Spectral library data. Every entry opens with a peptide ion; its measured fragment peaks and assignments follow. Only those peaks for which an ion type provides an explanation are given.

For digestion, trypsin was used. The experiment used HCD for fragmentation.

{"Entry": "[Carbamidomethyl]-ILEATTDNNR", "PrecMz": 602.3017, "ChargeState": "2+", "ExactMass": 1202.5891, "MZ": [86.096,143.117,175.118,256.201,284.196,386.175,403.203,413.237,518.230,619.274,720.325,791.361,902.388,920.402,1033.491], "height": [7,100,2,49,8,1,9,3,2,3,4,8,3,10,2], "assignment": ["L/I immonium","a1","y1","a2","b2","y3-NH3","y3","b3","y4","y5","y6","y7","y8-H2O","y8","y9"]}
How sure: 90%

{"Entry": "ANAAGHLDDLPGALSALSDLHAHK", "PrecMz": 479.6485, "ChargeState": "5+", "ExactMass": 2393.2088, "MZ": [169.060,186.087,226.118,254.149,257.124,266.160,272.158,284.170,316.151,339.202,344.142,355.207,395.203,404.208,451.746,453.205,460.750,472.924,489.737,492.267,496.268,530.779,539.784,566.772,567.274,596.326,602.287,605.350,720.377,789.394,807.408,848.351,865.379,920.492,950.466,961.439,978.461,991.523,1078.559,1132.532], "height": [21,45,92,17,11,18,21,32,10,83,13,26,14,33,14,13,61,12,10,28,29,12,57,12,15,10,11,31,29,15,100,17,41,35,18,20,71,10,12,14], "assignment": ["b2-NH3","b2","PGA internal","ALS-H2O internal","b3","y2-H2O","ALS internal","y2","LSD internal","LPGA internal","LDD internal","y3","y7-H2O^2+","y7^2+","y8-H2O^2+","SDLH internal","y8^2+","y14^3+","b10^2+","y4","y9^2+","y10-H2O^2+","y10^2+","b12^2+","b12^2+ isotope","y11^2+","b13^2+","y5","y6","y7-H2O","y7","b9-NH3","b9","y8","a10","b10-NH3","b10","y9","y10","b12"]}
How sure: 99%